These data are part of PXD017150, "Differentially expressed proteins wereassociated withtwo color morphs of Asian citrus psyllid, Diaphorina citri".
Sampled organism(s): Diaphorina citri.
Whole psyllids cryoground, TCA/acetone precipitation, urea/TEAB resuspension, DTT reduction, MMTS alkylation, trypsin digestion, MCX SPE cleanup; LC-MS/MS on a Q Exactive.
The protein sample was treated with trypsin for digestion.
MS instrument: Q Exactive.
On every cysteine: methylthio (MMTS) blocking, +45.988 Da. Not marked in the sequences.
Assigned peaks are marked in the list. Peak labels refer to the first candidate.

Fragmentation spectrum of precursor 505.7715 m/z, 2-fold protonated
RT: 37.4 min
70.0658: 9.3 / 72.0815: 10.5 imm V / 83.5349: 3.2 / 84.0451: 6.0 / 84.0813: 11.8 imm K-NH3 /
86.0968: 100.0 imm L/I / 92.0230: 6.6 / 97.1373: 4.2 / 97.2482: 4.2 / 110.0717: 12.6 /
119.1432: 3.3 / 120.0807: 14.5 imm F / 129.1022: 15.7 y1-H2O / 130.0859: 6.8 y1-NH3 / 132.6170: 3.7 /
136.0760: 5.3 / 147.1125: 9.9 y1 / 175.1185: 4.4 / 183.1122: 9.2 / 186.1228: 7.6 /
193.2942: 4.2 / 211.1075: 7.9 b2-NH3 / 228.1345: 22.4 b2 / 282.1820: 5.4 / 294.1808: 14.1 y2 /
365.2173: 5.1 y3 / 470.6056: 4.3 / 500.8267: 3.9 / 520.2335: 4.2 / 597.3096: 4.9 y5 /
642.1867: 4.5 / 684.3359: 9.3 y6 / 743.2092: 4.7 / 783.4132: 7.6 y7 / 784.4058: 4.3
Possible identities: {"INVSTMAFK": 0.99}
Mods: none | Monoisotopic mass: 1009.5267 Da | Precursor mass error: +1.8 ppm | Matched intensity: 68% | Bonds covered: 6 of 8 | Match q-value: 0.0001 | Organism: Diaphorina citri | Measured neutral mass: 1009.528 Da | Order not shown by the fragments: I1-N2, T5-M6